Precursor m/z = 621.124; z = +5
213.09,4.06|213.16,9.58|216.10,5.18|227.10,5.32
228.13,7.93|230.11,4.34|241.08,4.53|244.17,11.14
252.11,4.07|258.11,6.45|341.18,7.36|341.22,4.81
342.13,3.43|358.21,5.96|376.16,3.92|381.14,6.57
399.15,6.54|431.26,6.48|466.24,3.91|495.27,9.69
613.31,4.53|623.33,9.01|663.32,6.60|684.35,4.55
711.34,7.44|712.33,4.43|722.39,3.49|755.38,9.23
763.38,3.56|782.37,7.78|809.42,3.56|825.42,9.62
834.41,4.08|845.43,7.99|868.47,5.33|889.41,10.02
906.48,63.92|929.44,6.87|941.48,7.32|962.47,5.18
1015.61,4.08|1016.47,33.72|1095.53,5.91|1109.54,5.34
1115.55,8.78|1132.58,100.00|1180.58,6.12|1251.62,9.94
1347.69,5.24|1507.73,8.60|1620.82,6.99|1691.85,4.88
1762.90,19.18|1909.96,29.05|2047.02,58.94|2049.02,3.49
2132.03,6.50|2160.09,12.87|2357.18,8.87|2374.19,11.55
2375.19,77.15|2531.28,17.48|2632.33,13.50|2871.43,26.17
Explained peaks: y_2 +PK = 244.17, y_3 +N = 358.21, y_4 +H = 495.27, y_5 +Q = 623.33, y_6 +V = 722.39, y_7 +S = 809.42, y_8 +P = 906.48, y_10 +PE = 1132.58, y_12 +SK = 1347.69, y_13 +C(+57.02) = 1507.73, y_14 +L = 1620.82, y_15 +A = 1691.85, y_16 +A = 1762.90, y_17 +F = 1909.96, y_18 +H = 2047.02, y_19 +I = 2160.09, y_20^3 +Q = 763.38, y_21 +S = 2375.19, y_23 +GV = 2531.28, y_24 +T = 2632.33, b_2 +LV = 213.16, b_3 +Q = 341.22, y_3-NH3 = 341.18, y_10-NH3 = 1115.55, y_21-H2O = 2357.18, y_26-H2O = 2871.43, int SQ = 216.10, int PE = 227.10, int VQ = 228.13, int QE-CO = 230.11, int HN = 252.11, int QE = 258.11, int C(+57.02)SK = 376.16, int SQIH = 466.24, int PSVQHN = 663.32
Candidates:
1. LVQETGVSQIHFAALC(+57.02)SKPEPSVQHNPK | 99%
Mods: carbamidomethylation on C16
Chemical formula: C136H217N39O42S
Monoisotopic mass: 3100.5764 Da
Share of listed intensity explained: 73%
Bonds covered: 22 of 27
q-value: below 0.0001
Protein: PF03932 family protein CutC (cutC, A0A0B7GXN4)
Position in protein: 190-217
Residues whose order the peaks leave open: L1-V2, G6-V7, S17-K18, P19-E20, P27-K28

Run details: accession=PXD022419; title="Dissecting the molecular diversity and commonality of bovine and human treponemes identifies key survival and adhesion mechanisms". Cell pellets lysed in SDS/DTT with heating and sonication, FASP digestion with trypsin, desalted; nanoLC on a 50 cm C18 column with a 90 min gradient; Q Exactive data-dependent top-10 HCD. Sample details: organism: Treponema phagedenis; material: cell pellet. Digestion: trypsin. The data come from Q Exactive.